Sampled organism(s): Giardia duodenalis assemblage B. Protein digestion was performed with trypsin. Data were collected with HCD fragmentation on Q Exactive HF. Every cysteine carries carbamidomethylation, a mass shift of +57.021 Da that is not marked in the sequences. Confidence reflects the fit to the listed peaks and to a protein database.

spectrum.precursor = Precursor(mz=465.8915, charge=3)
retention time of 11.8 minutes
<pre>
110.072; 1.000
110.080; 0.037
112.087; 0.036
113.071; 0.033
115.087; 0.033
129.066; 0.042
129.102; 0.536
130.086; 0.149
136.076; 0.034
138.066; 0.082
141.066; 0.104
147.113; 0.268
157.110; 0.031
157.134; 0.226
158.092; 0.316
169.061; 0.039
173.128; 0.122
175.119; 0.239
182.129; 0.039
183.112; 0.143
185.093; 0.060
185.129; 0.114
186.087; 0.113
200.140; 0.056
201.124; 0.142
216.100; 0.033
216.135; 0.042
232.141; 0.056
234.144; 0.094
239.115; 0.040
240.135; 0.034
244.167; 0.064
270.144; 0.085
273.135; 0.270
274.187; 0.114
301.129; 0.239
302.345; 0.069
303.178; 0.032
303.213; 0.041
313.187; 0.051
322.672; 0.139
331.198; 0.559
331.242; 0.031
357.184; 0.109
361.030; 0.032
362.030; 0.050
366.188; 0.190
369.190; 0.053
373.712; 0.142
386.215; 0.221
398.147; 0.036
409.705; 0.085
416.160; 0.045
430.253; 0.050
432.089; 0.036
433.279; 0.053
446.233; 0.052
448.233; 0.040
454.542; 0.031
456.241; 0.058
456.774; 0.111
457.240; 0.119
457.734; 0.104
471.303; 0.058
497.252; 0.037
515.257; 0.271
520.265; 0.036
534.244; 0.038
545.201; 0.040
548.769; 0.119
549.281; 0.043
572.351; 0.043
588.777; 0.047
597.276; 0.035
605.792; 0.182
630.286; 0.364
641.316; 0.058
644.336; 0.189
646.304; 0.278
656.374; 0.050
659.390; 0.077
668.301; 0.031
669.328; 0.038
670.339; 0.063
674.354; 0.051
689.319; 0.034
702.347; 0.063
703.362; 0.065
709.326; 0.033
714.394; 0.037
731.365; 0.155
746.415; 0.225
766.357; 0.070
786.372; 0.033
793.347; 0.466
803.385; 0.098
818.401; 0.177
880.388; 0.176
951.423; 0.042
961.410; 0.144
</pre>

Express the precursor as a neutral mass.
1394.653 Da; that is (m/z − 1.00728) times 3.

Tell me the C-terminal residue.
The residue is lysine (K).

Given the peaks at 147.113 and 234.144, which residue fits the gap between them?
The gap is 87.031, which matches serine (S), residue mass 87.032.

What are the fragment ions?
112.087 is immonium R-17; 129.102 is y1-18; 130.086 is y1-17; 147.113 is y1; 158.092 is a2; 169.061 is b2-17; 186.087 is b2; 216.135 is y2-18; 234.144 is y2; 313.187 is y3-18; 331.198 is y3; 409.705 is b8-18^2; 446.233 is y4; 520.265 is y9^2; 548.769 is y10^2; 597.276 is y11-17^2; 605.792 is y11^2; 641.316 is y12^2; 689.319 is y6; 709.326 is internal PRPEND; 786.372 is y7; 818.401 is b8-18

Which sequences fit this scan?
NANGPRPENDPSK [0.99]
Likely interfering peptide: HYDEPNR (2+, m/z 465.71): 175.119 is y1; 301.129 is b2; 386.215 is y3; 416.160 is b3; 515.257 is y4; 545.201 is b4; 630.286 is y5; 793.347 is y6